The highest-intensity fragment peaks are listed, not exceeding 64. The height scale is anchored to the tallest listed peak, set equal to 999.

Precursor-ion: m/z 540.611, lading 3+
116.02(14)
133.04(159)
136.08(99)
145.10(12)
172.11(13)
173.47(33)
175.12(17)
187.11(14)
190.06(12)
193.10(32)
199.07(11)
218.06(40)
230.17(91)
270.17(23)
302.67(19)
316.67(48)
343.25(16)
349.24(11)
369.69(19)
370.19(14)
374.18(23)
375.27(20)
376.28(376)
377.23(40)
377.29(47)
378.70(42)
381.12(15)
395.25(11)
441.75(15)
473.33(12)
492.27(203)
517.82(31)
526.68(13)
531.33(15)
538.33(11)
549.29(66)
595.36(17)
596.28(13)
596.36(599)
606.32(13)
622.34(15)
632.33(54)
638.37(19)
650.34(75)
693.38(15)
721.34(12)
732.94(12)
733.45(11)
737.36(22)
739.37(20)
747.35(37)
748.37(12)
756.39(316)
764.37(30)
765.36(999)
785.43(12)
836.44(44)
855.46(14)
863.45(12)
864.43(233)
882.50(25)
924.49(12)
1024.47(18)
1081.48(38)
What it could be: {"[+229.1629]-FN[+0.9840]GTDVC[+57.0215]GYK[+229.1629]": "99%"}
Molecular formula: C66[13C]8H112N14[15N]2O22S | Explained intensity: 83% | Observed mass: 1618.811 Da
Peak assignments:
- y1 +K[+229.1629], 376.28
- y2^2+ +Y, 270.17
- y3 +G, 596.36
- y4 +C[+57.0215], 756.39
- y4^2+, 378.70
- y5 +V, 855.46
- b2 +[+229.1629]-FN[+0.9840], 492.27
- b3 +G, 549.29
- b4 +T, 650.34
- b5 +D, 765.36
- b6 +V, 864.43
- b8 +C[+57.0215]G, 1081.48
- y4-17, 739.37
- y4-17^2+, 370.19
- b4-18, 632.33
- b5-18, 747.35
- a1, 349.24
- a4, 622.34
- a6, 836.44
- int C[+57.0215]G-28, 190.06
- int C[+57.0215]G, 218.06
- int C[+57.0215]GY, 381.12
- immonium C(cam), 133.04
- immonium Y, 136.08
- cleaved tag, 230.17

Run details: Species of origin: Chlamydomonas reinhardtii. Conditions of this sample: material: extracellular vesicles from culture medium. Digestion was done with trypsin. The instrument was Orbitrap Fusion, and the fragmentation method was HCD.